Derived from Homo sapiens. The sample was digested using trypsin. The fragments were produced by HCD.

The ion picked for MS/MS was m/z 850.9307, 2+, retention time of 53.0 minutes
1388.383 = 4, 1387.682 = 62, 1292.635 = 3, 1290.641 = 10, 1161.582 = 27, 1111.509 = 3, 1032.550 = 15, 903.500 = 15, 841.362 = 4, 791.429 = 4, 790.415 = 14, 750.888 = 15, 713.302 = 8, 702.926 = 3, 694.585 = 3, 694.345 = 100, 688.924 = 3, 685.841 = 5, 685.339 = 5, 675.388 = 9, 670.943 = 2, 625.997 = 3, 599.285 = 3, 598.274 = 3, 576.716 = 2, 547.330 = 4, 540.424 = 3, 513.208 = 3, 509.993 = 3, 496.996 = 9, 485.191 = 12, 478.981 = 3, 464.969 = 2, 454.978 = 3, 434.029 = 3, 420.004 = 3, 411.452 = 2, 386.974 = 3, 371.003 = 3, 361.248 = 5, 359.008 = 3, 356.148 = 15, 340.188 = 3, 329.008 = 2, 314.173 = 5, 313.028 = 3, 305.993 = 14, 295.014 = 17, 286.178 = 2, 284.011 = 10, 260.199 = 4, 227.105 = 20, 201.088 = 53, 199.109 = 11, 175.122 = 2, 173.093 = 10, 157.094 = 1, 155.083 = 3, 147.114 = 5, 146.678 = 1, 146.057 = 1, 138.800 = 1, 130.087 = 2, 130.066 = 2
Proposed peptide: AEIPEEELDQWTIK
ID confidence: almost certain
Alternative assignments: none
Chemical formula: C76H117N17O27
Calculated mass: 1699.8305 Da
Precursor error: +9.6 ppm
Matched intensity: 76%
Backbone bonds with an ion: 12 of 13
Protein match: Zinc finger protein 454 (ZNF454, Q8N9F8)
Position in protein: 98-111
Organism: Homo sapiens
Matched peaks:
- y1-17, 130.087
- y1, 147.114
- a2, 173.093
- internal-PE-28, 199.109
- b2, 201.088
- internal-PE, 227.105
- y2, 260.199
- a3, 286.178
- b3, 314.173
- internal-EIP, 340.188
- internal-PEE, 356.148
- y3, 361.248
- internal-PEEE, 485.191
- y4, 547.330
- internal-PEEEL, 598.274
- y5, 675.388
- y11-18^2+, 685.339
- y11-18^2+ 13C, 685.841
- y11^2+, 694.345
- internal-PEEELD, 713.302
- y12^2+, 750.888
- y6, 790.415
- y7, 903.500
- y8, 1032.550
- y9, 1161.582
- y10, 1290.641
- y11, 1387.682